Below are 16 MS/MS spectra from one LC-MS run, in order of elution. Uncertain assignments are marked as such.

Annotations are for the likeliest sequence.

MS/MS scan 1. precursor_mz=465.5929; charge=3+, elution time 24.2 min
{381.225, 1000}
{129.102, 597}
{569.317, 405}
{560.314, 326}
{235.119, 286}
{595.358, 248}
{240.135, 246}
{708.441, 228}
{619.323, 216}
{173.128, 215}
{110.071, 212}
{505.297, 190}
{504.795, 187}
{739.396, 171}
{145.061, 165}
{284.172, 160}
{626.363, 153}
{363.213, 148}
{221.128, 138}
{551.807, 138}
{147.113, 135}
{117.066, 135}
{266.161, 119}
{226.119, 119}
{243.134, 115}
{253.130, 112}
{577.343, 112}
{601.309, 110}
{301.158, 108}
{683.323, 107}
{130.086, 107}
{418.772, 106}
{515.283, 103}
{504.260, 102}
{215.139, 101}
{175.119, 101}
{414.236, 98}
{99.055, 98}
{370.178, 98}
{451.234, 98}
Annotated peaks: [(147.113, "y1"), (284.172, "y2"), (381.225, "y3"), (595.358, "y5"), (708.441, "y6"), (418.772, "y7++"), (504.795, "y9++"), (569.317, "y10++"), (145.061, "b2"), (451.234, "b9++"), (129.102, "y1-H2O"), (130.086, "y1-NH3"), (266.161, "y2-H2O"), (363.213, "y3-H2O"), (577.343, "y5-H2O"), (560.314, "y10-H2O++"), (240.135, "b3-H2O"), (117.066, "a2"), (215.139, "int(IT)"), (235.119, "int(PH)"), (243.134, "int(IE)"), (414.236, "int(GN[+0.9840]KI)"), (110.071, "Imm-H"), (505.297, "y9++ iso1")]
Top candidate: GSIEGN[+0.9840]KITIPHK (0.98)
Precursor mass error: +0.2 ppm | Bonds covered: 10 of 12 | Precursor neutral mass: 1393.757 Da | Residues the ladder does not order: G1-S2, G5-N6

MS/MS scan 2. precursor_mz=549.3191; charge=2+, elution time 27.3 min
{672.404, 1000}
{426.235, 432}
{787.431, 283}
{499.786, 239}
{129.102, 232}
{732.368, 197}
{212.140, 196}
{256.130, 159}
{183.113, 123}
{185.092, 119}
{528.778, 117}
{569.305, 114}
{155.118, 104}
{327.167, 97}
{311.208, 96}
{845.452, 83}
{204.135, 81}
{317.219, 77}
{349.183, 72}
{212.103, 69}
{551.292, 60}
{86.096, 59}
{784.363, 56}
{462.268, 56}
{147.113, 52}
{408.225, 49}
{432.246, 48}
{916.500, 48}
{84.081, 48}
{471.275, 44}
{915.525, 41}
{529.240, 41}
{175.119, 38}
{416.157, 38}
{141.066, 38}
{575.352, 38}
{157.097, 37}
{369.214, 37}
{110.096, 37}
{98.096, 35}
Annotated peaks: [(175.119, "y1"), (349.183, "y3"), (462.268, "y4"), (575.352, "y5"), (672.404, "y6"), (787.431, "y7"), (915.525, "y8"), (183.113, "b2"), (311.208, "b3"), (426.235, "b4"), (408.225, "b4-H2O"), (98.096, "a1"), (155.118, "a2"), (84.081, "Imm-K-NH3"), (86.096, "Imm-L/I")]
Top candidate: [+26.0157]-VGKDPLLSSR (0.60)
Precursor neutral mass: 1096.624 Da

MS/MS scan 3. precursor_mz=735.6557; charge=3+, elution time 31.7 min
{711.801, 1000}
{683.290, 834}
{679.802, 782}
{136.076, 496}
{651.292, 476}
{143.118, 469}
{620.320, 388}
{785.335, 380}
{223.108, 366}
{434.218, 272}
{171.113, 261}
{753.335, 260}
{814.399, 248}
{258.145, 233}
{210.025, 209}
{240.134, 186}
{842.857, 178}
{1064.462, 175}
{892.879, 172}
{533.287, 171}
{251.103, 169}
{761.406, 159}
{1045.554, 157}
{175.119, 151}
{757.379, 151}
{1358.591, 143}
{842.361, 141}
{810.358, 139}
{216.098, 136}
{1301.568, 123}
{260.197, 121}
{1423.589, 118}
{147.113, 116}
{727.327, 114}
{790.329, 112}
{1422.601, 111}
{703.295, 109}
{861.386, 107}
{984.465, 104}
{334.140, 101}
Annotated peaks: [(175.119, "y1"), (434.218, "y3"), (533.287, "y4"), (620.320, "y5"), (757.379, "y6"), (814.399, "y7"), (1064.462, "y9"), (683.290, "y12++"), (1422.601, "y13"), (711.801, "y13++"), (785.335, "y14++"), (842.361, "y15++"), (892.879, "y16++"), (171.113, "b2"), (258.145, "b3"), (1301.568, "y12-CH4SO"), (651.292, "y12-CH4SO++"), (1358.591, "y13-CH4SO"), (679.802, "y13-CH4SO++"), (753.335, "y14-CH4SO++"), (810.358, "y15-CH4SO++"), (240.134, "b3-H2O"), (143.118, "a2"), (216.098, "int(TN)"), (223.108, "int(SY-CO)"), (251.103, "int(SY)"), (136.076, "Imm-Y"), (842.857, "y15++ iso1")]
Top candidate: GLSYTNFGPGM[+15.9949]SM[+31.9898]GHSVC[+57.0215]VR (0.65); else GLSYTNFGP[+15.9949]GMSM[+31.9898]GHSVC[+57.0215]VR (0.20)
Same sequence; the site is what is uncertain.
Precursor neutral mass: 2203.945 Da

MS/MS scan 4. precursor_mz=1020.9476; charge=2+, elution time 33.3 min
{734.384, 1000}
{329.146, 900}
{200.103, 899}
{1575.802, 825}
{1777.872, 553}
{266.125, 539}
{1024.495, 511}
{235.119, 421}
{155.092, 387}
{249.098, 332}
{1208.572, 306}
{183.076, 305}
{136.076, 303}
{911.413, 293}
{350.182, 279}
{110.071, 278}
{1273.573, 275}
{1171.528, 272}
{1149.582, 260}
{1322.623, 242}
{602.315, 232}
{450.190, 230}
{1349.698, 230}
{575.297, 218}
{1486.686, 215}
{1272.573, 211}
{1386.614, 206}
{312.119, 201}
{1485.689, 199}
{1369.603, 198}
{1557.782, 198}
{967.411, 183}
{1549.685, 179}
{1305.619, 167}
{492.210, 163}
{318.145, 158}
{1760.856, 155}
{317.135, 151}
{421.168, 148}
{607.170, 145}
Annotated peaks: [(350.182, "y3"), (575.297, "y6"), (1272.573, "y12"), (1386.614, "y13"), (1549.685, "y14"), (200.103, "b2"), (329.146, "b3"), (492.210, "b4"), (235.119, "y2-H2O"), (1369.603, "y13-NH3"), (183.076, "b2-NH3"), (312.119, "b3-NH3"), (110.071, "Imm-H"), (136.076, "Imm-Y"), (1273.573, "y12 iso1")]
Top candidate: AQEYYNMMLHQGGPAPHP (0.75)
Precursor neutral mass: 2039.881 Da

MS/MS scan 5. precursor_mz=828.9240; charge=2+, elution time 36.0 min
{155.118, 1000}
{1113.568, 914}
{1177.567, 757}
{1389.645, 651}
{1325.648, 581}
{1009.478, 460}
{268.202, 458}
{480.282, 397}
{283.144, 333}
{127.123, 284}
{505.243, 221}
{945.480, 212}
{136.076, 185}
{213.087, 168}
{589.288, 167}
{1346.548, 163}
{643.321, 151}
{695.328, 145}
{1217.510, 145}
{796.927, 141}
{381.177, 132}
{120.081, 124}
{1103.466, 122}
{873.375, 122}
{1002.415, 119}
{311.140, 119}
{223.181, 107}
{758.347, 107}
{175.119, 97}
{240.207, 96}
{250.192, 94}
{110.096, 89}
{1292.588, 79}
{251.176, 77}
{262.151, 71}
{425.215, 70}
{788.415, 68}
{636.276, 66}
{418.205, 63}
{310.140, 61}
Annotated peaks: [(175.119, "y1"), (418.205, "y4"), (636.276, "y6"), (1009.478, "y9"), (505.243, "y9++"), (1177.567, "y11"), (589.288, "y11++"), (1292.588, "y12"), (1389.645, "y13"), (695.328, "y13++"), (155.118, "b1"), (268.202, "b2"), (480.282, "b4"), (945.480, "y9-CH4SO"), (1113.568, "y11-CH4SO"), (1325.648, "y13-CH4SO"), (250.192, "b2-H2O"), (251.176, "b2-NH3"), (127.123, "a1"), (240.207, "a2"), (796.927, "precursor-CH4SO++"), (213.087, "int(PD)"), (310.140, "int(PDP)"), (381.177, "int(PDPA)"), (136.076, "Imm-Y")]
Top candidate: [+26.0157]-KLPDPAPYIAM[+15.9949]GADR (0.85)
Precursor mass error: -0.4 ppm | Bonds covered: 8 of 14 | Precursor neutral mass: 1655.833 Da | Residues the ladder does not order: P5-A6, P7-I9, A10-M11, G12-D14

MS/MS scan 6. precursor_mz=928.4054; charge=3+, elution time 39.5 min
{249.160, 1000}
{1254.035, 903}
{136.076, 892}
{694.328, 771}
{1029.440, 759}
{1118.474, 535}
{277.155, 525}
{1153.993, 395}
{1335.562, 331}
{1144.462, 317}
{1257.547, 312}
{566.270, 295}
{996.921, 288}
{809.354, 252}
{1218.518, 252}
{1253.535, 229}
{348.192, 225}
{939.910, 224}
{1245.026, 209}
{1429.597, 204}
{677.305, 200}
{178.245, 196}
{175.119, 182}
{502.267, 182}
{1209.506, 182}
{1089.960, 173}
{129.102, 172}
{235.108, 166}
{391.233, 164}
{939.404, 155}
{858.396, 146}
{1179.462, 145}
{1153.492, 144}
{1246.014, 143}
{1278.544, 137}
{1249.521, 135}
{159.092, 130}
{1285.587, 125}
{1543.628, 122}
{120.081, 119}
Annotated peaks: [(175.119, "y1"), (566.270, "y5"), (694.328, "y6"), (809.354, "y7"), (1029.440, "y9"), (1144.462, "y10"), (1257.547, "y11"), (1429.597, "y13"), (939.404, "y16++"), (996.921, "y17++"), (1089.960, "y18++"), (1118.474, "y19++"), (1153.993, "y20++"), (1218.518, "y21++"), (1254.035, "y22++"), (1335.562, "y23++"), (277.155, "b2"), (348.192, "b3"), (677.305, "y6-NH3"), (1209.506, "y21-H2O++"), (1245.026, "y22-H2O++"), (249.160, "a2"), (235.108, "int(YA)"), (136.076, "Imm-Y"), (159.092, "Imm-W"), (939.910, "y16++ iso1")]
Top candidate: IYAEAGWN[+0.9840]RYEGDLDGYDQGYGNR (0.90)
Precursor mass error: +1.7 ppm | Bonds covered: 16 of 23 | Precursor neutral mass: 2782.194 Da | Residues the ladder does not order: R9-E11, G12-D13, G16-Y17, G20-N23

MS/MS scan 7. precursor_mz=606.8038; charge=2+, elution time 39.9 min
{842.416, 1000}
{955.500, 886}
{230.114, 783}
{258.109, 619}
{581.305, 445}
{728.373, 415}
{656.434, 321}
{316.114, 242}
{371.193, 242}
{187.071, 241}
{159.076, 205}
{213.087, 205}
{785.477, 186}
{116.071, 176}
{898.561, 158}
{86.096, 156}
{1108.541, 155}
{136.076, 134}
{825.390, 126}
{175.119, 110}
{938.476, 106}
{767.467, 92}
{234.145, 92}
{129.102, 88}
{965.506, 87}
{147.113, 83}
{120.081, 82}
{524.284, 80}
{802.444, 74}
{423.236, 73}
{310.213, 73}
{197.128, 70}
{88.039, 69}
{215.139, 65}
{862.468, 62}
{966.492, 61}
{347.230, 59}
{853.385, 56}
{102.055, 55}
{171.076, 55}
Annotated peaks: [(175.119, "y1"), (423.236, "y3"), (524.284, "y4"), (581.305, "y5"), (728.373, "y6"), (842.416, "y7"), (955.500, "y8"), (258.109, "b2"), (371.193, "b3"), (825.390, "y7-NH3"), (938.476, "y8-NH3"), (230.114, "a2"), (159.076, "int(GT)"), (86.096, "Imm-L/I"), (120.081, "Imm-F")]
Top candidate: NE[+14.0157]LNFGTFTR (0.90)
Precursor mass error: -0.4 ppm | Bonds covered: 7 of 9 | Precursor neutral mass: 1211.593 Da | Residues the ladder does not order: N1-E2, F8-T9

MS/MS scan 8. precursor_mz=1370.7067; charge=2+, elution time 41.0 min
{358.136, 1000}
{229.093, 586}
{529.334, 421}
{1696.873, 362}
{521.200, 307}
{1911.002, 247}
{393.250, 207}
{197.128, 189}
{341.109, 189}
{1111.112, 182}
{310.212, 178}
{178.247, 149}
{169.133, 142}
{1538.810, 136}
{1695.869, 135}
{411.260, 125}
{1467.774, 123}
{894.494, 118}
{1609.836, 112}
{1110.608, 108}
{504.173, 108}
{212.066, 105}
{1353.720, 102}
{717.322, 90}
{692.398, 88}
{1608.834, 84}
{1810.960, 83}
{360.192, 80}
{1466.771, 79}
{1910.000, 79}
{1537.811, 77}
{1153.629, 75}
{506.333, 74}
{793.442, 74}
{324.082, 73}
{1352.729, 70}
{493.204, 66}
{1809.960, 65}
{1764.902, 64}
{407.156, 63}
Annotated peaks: [(529.334, "y5"), (692.398, "y6"), (793.442, "y7"), (894.494, "y8"), (1153.629, "y10"), (1352.729, "y12"), (1466.771, "y13"), (1537.811, "y14"), (1608.834, "y15"), (1695.869, "y16"), (1910.000, "y18"), (229.093, "b2"), (358.136, "b3"), (521.200, "b4"), (717.322, "b6"), (212.066, "b2-NH3"), (341.109, "b3-NH3"), (504.173, "b4-NH3"), (493.204, "a4"), (169.133, "int(PV-CO)"), (197.128, "int(PV)"), (310.212, "int(PVI)"), (360.192, "int(YPV)"), (407.156, "int(NEY)"), (411.260, "int(PVIT)"), (1353.720, "y12 iso1"), (1467.774, "y13 iso1"), (1538.810, "y14 iso1"), (1609.836, "y15 iso1"), (1696.873, "y16 iso1"), (1911.002, "y18 iso1")]
Top candidate: NNEYPVITISAANAQMKTTYPATIK with an M+1 precursor (0.98)
Bonds covered: 15 of 24 | Precursor neutral mass: 2739.399 Da (M+1 peak) | Residues the ladder does not order: P5-V6, T8-I9, A14-Q15, M16-K17, P21-K25

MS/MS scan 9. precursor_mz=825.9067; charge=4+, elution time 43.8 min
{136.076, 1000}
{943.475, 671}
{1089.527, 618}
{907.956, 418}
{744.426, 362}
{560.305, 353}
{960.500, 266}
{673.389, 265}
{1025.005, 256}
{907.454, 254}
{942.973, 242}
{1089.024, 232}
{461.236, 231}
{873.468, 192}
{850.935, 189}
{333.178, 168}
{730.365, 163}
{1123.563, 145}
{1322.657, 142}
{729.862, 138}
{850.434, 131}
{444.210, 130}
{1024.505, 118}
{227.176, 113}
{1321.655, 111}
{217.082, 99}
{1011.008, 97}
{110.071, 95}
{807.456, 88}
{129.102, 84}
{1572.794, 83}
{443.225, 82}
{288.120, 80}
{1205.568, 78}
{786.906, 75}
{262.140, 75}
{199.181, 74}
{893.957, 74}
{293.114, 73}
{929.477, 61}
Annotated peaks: [(262.140, "y2"), (333.178, "y3"), (461.236, "y4"), (560.305, "y5"), (673.389, "y6"), (744.426, "y7"), (873.468, "y8"), (960.500, "y9"), (1123.563, "y10"), (227.176, "b2"), (807.456, "b7"), (1321.655, "b12"), (729.862, "b13++"), (850.434, "b15++"), (907.454, "b16++"), (942.973, "b17++"), (1024.505, "b18++"), (1089.024, "b19++"), (129.102, "y1-H2O"), (443.225, "y4-H2O"), (444.210, "y4-NH3"), (943.475, "y9-NH3"), (1205.568, "b11-NH3"), (199.181, "a2"), (217.082, "int(SE)"), (288.120, "int(SEA)"), (293.114, "int(YE)"), (110.071, "Imm-H"), (136.076, "Imm-Y"), (730.365, "b13++ iso1"), (850.935, "b15++ iso1"), (907.956, "b16++ iso1"), (1025.005, "b18++ iso1"), (1089.527, "b19++ iso1"), (1322.657, "b12 iso1")]
Top candidate: LLIC[+57.0215]HGIADDNVHIQNAYEYSEALVQADK with an M+1 precursor (0.99)
Bonds covered: 17 of 28 | Precursor neutral mass: 3299.598 Da (M+1 peak) | Residues the ladder does not order: I3-I7, A8-V12, I14-Q15, D28-K29

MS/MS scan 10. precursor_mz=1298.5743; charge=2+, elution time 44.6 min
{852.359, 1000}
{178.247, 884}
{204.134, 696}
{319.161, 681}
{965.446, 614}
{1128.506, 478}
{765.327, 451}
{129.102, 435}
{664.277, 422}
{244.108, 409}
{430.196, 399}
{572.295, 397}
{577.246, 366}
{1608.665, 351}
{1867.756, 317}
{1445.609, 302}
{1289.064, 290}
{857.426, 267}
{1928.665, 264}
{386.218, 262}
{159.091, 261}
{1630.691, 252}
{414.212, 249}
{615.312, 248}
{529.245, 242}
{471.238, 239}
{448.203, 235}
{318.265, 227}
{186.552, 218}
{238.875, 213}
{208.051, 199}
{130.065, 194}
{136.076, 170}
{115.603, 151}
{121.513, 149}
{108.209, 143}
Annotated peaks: [(204.134, "y2"), (319.161, "y3"), (448.203, "y4"), (577.246, "y5"), (664.277, "y6"), (765.327, "y7"), (852.359, "y8"), (965.446, "y9"), (1128.506, "y10"), (1445.609, "y13"), (1608.665, "y14"), (244.108, "b2"), (414.212, "b4"), (857.426, "b7"), (129.102, "y1-H2O"), (430.196, "y4-H2O"), (386.218, "a4"), (1289.064, "precursor-NH3++"), (136.076, "Imm-Y"), (159.091, "Imm-W")]
Top candidate: WGLGWKEEYGEMYLSTSEEDGK with an M+2 precursor (0.99)
Bonds covered: 14 of 21 | Precursor neutral mass: 2595.134 Da (M+2 peak) | Residues the ladder does not order: W1-G2, L3-G4, W5-E7, G10-M12, G21-K22

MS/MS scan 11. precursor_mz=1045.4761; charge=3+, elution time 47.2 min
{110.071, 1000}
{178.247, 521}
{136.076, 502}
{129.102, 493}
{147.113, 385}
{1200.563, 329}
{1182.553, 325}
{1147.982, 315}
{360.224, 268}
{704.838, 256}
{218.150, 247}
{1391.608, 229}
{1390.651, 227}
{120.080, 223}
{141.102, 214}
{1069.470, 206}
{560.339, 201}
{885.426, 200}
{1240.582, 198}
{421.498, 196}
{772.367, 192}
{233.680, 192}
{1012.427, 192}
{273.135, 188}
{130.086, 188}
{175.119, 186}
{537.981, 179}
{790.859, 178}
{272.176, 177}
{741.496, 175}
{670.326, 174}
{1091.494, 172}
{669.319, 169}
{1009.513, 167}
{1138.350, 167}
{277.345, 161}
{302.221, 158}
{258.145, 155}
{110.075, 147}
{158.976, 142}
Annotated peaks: [(147.113, "y1"), (218.150, "y2"), (360.224, "y4"), (560.339, "y6"), (885.426, "b7"), (1200.563, "b10"), (669.319, "b11++"), (704.838, "b12++"), (1147.982, "b20++"), (129.102, "y1-H2O"), (130.086, "y1-NH3"), (1069.470, "b9-H2O"), (1182.553, "b10-H2O"), (1390.651, "b12-H2O"), (272.176, "a2"), (110.071, "Imm-H"), (120.080, "Imm-F"), (136.076, "Imm-Y")]
Top candidate: LWEHYGVDSLHAYGDYDDSAMFSLAAAK with an M+2 precursor (0.90)
Bonds covered: 9 of 27 | Precursor neutral mass: 3133.406 Da (M+2 peak) | Residues the ladder does not order: L1-V7, D8-L10, Y13-A20, M21-F22, S23-L24

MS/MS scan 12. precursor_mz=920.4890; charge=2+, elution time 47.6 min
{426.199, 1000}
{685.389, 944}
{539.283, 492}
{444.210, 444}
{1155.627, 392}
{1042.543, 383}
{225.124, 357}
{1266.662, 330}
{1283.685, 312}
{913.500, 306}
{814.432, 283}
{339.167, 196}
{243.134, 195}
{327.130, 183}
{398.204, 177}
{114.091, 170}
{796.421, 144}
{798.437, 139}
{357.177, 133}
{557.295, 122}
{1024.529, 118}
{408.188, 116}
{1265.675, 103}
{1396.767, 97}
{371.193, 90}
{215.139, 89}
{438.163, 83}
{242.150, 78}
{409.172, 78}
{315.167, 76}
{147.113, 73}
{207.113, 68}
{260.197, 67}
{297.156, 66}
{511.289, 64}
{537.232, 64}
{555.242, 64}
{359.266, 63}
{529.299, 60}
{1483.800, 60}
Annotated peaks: [(147.113, "y1"), (260.197, "y2"), (359.266, "y3"), (685.389, "y6"), (814.432, "y7"), (913.500, "y8"), (1042.543, "y9"), (1155.627, "y10"), (1283.685, "y11"), (1396.767, "y12"), (1483.800, "y13"), (243.134, "b2"), (357.177, "b3"), (444.210, "b4"), (557.295, "b5"), (798.437, "b7"), (796.421, "y7-H2O"), (1024.529, "y9-H2O"), (1265.675, "y11-H2O"), (1266.662, "y11-NH3"), (225.124, "b2-H2O"), (339.167, "b3-H2O"), (426.199, "b4-H2O"), (539.283, "b5-H2O"), (114.091, "a1"), (215.139, "a2"), (529.299, "a5"), (242.150, "int(IQ)"), (297.156, "int(NSI-H2O)"), (315.167, "int(NSI)"), (327.130, "int(PND)"), (371.193, "int(QLE)")]
Top candidate: [+42.0106]-VTNSIQLEVEPNDVIK (0.90)
Precursor mass error: +0.5 ppm | Bonds covered: 12 of 15 | Precursor neutral mass: 1838.963 Da | Residues the ladder does not order: V1-T2, P11-D13

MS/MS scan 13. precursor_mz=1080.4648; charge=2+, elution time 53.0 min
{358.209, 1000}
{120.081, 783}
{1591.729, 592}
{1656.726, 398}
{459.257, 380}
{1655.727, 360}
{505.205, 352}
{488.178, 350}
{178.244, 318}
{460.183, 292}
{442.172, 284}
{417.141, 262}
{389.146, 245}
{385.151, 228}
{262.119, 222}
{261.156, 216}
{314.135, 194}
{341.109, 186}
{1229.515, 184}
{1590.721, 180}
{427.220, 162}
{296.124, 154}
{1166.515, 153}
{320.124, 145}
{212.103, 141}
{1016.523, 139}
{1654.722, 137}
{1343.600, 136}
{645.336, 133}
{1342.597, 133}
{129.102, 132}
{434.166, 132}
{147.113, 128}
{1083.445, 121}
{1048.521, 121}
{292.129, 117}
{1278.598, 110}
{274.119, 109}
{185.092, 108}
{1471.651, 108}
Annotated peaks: [(147.113, "y1"), (261.156, "y2"), (358.209, "y3"), (459.257, "y4"), (645.336, "y5"), (1654.722, "y13"), (320.124, "b3"), (434.166, "b4"), (505.205, "b5"), (129.102, "y1-H2O"), (1590.721, "y13-CH4SO"), (417.141, "b4-NH3"), (488.178, "b5-NH3"), (292.129, "a3"), (185.092, "int(PS)"), (212.103, "int(PN)"), (262.119, "int(FN)"), (296.124, "int(PSE-H2O)"), (314.135, "int(PSE)"), (427.220, "int(PSEL)"), (120.081, "Imm-F"), (1591.729, "y13-CH4SO iso1"), (1655.727, "y13 iso1"), (1656.726, "y13 iso2")]
Top candidate: N[+0.9840]GFNAPSELFC[+57.0215]M[+15.9949]EWTPNK with an M+1 precursor (0.75)
Precursor neutral mass: 2158.915 Da (M+1 peak)

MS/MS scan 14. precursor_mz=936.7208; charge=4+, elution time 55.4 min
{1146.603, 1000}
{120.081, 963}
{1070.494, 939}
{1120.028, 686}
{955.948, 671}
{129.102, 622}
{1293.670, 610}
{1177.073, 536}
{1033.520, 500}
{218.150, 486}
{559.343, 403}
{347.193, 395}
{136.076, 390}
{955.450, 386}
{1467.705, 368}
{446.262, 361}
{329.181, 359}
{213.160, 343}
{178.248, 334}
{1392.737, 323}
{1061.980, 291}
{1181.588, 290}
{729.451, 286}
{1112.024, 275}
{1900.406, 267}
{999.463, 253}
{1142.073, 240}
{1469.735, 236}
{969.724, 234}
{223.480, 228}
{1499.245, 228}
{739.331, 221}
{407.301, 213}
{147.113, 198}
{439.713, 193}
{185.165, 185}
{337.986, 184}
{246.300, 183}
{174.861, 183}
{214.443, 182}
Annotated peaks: [(147.113, "y1"), (955.450, "y18++"), (1070.494, "y20++"), (1120.028, "y21++"), (329.181, "b3"), (1033.520, "b9"), (1146.603, "b10"), (1293.670, "b11"), (1392.737, "b12"), (129.102, "y1-H2O"), (1061.980, "y20-NH3++"), (185.165, "int(VL-CO)"), (213.160, "int(VL)"), (120.081, "Imm-F"), (136.076, "Imm-Y"), (955.948, "y18++ iso1")]
Top candidate: AKELLEDYALFVLVTEN[+0.9840]KVDGHQGNESGDPVEVK (0.35); else AKELLEDYALFVLVTENKVDGHQGN[+0.9840]ESGDPVEVK (0.30); else AKELLEDYALFVLVTENKVDGHQ[+0.9840]GNESGDPVEVK (0.15)
Same sequence; the site is what is uncertain.
Precursor neutral mass: 3742.854 Da

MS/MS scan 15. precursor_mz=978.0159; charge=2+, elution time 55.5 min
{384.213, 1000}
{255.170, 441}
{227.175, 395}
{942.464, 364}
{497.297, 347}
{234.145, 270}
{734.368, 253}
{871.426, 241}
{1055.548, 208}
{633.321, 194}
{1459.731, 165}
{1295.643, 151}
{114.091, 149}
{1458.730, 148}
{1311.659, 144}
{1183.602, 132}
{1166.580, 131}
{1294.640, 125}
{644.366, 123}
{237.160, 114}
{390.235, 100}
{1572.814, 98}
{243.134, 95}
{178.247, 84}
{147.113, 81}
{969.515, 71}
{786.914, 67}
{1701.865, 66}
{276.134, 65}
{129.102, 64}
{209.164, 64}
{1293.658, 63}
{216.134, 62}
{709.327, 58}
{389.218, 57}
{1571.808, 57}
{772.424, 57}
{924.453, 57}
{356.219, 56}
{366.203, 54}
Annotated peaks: [(147.113, "y1"), (234.145, "y2"), (390.235, "y4"), (633.321, "y7"), (734.368, "y8"), (871.426, "y9"), (942.464, "y10"), (1055.548, "y11"), (1183.602, "y12"), (1311.659, "y13"), (1458.730, "y14"), (1571.808, "y15"), (255.170, "b2"), (384.213, "b3"), (497.297, "b4"), (644.366, "b5"), (772.424, "b6"), (129.102, "y1-H2O"), (216.134, "y2-H2O"), (924.453, "y10-H2O"), (1166.580, "y12-NH3"), (1293.658, "y13-H2O"), (1294.640, "y13-NH3"), (237.160, "b2-H2O"), (366.203, "b3-H2O"), (114.091, "a1"), (227.175, "a2"), (356.219, "a3"), (243.134, "int(LE)"), (276.134, "int(FQ)"), (389.218, "int(LFQ)"), (1295.643, "y13-NH3 iso1"), (1459.731, "y14 iso1"), (1572.814, "y15 iso1")]
Top candidate: [+42.0106]-VLELFQQIAHTGGEGVSK (0.85)
Precursor mass error: +0.6 ppm | Bonds covered: 13 of 17 | Precursor neutral mass: 1954.017 Da | Residues the ladder does not order: V1-L2, G12-E14, G15-V16

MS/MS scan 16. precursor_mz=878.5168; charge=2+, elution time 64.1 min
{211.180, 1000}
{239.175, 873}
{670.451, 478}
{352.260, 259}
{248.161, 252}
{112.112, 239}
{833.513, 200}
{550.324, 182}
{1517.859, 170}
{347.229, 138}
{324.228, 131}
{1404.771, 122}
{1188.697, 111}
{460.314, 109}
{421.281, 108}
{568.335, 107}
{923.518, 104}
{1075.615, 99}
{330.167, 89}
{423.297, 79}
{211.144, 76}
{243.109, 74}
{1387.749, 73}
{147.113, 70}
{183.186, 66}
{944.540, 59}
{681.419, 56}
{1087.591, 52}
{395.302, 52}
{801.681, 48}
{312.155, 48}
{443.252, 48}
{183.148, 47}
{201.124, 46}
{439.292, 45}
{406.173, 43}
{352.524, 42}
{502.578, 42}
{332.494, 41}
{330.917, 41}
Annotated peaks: [(147.113, "y1"), (248.161, "y2"), (347.229, "y3"), (460.314, "y4"), (670.451, "y6"), (833.513, "y7"), (1075.615, "y9"), (1188.697, "y10"), (1404.771, "y12"), (1517.859, "y13"), (239.175, "b2"), (352.260, "b3"), (439.292, "b4"), (568.335, "b5"), (681.419, "b6"), (923.518, "b8"), (944.540, "y8-NH3"), (1387.749, "y12-NH3"), (421.281, "b4-H2O"), (550.324, "b5-H2O"), (211.180, "a2"), (183.148, "int(PI-CO)"), (201.124, "int(LS)"), (211.144, "int(PI)"), (243.109, "int(NQ)"), (312.155, "int(LSE-H2O)"), (324.228, "int(PIL)"), (330.167, "int(LSE)"), (406.173, "int(NQY)"), (423.297, "int(PILV)"), (443.252, "int(ILSE)")]
Top candidate: [+26.0157]-VILSELNQYPILVTK (0.85)
Precursor mass error: +0.5 ppm | Bonds covered: 11 of 14 | Precursor neutral mass: 1755.019 Da | Residues the ladder does not order: V1-I2, N7-Q8, P10-I11

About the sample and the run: Biological source: Prevotella intermedia ATCC 25611 = DSM 20706. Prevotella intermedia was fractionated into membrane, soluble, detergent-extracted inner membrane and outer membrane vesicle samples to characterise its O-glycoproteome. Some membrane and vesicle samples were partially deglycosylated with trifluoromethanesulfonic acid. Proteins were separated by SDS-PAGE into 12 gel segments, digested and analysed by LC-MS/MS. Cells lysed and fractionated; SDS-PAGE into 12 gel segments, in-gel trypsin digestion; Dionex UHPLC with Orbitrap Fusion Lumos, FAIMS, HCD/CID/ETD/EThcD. Sample conditions: strain: ATCC 25611. enzyme=trypsin. Recorded on Orbitrap Fusion Lumos.